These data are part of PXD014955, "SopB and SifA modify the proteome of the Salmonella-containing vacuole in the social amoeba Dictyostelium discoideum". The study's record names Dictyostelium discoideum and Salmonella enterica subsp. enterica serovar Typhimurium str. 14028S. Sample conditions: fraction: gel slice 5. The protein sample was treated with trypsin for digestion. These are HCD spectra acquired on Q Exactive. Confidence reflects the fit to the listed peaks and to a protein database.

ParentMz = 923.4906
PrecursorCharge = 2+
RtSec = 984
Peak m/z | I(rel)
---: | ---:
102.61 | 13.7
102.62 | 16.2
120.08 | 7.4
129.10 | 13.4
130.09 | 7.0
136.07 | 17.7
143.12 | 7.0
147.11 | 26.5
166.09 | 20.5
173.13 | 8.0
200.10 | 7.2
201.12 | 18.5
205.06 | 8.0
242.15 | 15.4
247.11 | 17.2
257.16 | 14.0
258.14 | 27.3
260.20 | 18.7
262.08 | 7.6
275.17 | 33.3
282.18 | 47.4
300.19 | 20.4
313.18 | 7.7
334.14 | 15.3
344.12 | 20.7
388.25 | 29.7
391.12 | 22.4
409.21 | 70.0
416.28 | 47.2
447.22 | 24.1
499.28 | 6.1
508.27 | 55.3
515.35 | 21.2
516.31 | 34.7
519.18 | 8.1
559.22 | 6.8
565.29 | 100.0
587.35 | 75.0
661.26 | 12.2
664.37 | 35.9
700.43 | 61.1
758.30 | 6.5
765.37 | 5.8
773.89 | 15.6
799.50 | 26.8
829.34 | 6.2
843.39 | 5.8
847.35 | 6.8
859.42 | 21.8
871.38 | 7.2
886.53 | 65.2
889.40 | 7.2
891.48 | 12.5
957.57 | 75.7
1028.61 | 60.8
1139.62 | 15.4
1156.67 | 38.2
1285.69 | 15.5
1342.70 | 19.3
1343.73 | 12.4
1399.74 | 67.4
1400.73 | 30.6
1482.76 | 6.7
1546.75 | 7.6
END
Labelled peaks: 129.10: y1-H2O; 130.09: y1-NH3; 147.11: y1; 173.13: a2; 200.10: int(QA); 201.12: b2; 205.06: int(M[+15.9949]G); 242.15: int(QI); 247.11: int(VM[+15.9949]); 257.16: y2-H2O; 258.14: y2-NH3; 262.08: int(M[+15.9949]GG); 275.17: y2; 282.18: b3-H2O; 300.19: b3; 313.18: int(LAQ); 334.14: int(SVM[+15.9949]); 388.25: y3; 391.12: int(M[+15.9949]GGE); 447.22: b4; 499.28: y4-NH3; 516.31: y4; 587.35: y5; 700.43: y6; 773.89: y15++; 799.50: y7; 886.53: y8; 889.40: b9; 891.48: precursor-CH4SO++; 957.57: y9; 1028.61: y10; 1156.67: y11; 1399.74: y14
Likeliest peptide: ISVM[+15.9949]GGEQAASVLAQIQK
Match probability: 99%
Lower-ranked matches: none found
Calculated mass: 1844.9666 Da
Error: +0.0 ppm
Matched intensity: 59%
Protein match: Methylcrotonoyl-CoA carboxylase beta chain, mitochondrial (mccb, Q8T2J9)
Position in protein: 493-510
Taxon: Dictyostelium discoideum
Order not fixed by the main ion series: I1-S2, G5-E7